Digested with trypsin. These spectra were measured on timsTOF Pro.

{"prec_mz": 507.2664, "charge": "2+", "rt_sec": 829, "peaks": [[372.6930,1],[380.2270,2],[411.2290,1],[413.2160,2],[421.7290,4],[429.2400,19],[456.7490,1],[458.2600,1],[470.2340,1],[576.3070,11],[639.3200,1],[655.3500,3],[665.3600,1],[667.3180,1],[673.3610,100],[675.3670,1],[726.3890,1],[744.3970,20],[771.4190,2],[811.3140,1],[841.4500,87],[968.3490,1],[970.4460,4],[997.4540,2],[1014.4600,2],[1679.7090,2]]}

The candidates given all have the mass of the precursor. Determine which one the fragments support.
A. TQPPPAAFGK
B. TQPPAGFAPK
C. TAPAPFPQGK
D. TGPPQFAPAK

Result: C, TAPAPFPQGK.

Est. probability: 0.99
Identified fragments: 411.2290 -> y4-18, 413.2160 -> int(PAPF), 429.2400 -> y4, 456.7490 -> y9^2, 470.2340 -> int(PFPQ), 576.3070 -> y5, 673.3610 -> y6, 744.3970 -> y7, 841.4500 -> y8